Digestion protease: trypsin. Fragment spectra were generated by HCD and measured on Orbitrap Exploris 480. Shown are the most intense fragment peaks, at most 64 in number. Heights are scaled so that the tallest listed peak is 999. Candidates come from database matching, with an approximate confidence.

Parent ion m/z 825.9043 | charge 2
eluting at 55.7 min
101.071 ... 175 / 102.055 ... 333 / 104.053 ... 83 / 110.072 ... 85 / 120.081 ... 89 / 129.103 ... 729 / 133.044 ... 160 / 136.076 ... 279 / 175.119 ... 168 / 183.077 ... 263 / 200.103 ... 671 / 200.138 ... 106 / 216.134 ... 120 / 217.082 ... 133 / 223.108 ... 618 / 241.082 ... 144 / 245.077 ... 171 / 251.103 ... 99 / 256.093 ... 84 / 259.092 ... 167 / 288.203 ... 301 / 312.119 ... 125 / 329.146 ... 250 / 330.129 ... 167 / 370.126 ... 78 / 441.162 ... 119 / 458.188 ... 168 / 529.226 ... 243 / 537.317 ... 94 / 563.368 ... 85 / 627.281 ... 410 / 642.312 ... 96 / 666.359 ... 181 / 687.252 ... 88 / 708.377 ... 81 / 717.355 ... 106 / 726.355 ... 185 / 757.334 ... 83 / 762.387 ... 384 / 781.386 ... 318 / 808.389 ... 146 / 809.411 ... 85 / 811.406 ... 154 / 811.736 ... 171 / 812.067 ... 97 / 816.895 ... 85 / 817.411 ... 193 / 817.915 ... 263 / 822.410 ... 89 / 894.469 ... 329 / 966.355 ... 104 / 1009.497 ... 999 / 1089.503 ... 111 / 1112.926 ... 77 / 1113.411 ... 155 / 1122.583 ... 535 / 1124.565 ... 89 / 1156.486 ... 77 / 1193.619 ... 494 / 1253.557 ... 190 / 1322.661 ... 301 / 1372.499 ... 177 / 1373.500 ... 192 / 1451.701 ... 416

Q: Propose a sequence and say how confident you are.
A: {"AQEEAIDIDESKFR": "99%"}

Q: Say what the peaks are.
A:
- 175.119: y1 +R
- 537.317: y4 +SKF
- 666.359: y5 +E
- 781.386: y6 +D
- 894.469: y7 +I
- 1009.497: y8 +D
- 1122.583: y9 +I
- 1193.619: y10 +A
- 1322.661: y11 +E
- 1451.701: y12 +E
- 726.355: y12++
- 200.103: b2 +AQ
- 329.146: b3 +E
- 458.188: b4 +E
- 529.226: b5 +A
- 642.312: b6 +I
- 757.334: b7 +D
- 717.355: y12-H2O++
- 183.077: b2-NH3
- 312.119: b3-NH3
- 441.162: b4-NH3
- 816.895: prec-H2O++
- 216.134: int(SK)
- 217.082: int(ES)
- 241.082: int(EE-H2O)
- 245.077: int(DE)
- 259.092: int(EE)
- 330.129: int(EEA)
- 101.071: immonium Q
- 102.055: immonium E
- 120.081: immonium F

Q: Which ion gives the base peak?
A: The peak at m/z 1009.497 is the ion y8, which here means the last 8 residues (DIDESKFR), charge 1+.

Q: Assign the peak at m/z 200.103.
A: It is b2 at m/z 200.103: the first 2 residues (AQ), charge 1+.

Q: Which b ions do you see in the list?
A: b2, b3, b4, b5, b6 and b7.

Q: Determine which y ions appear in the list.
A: y1, y4, y5, y6, y7, y8, y9, y10, y11 and y12.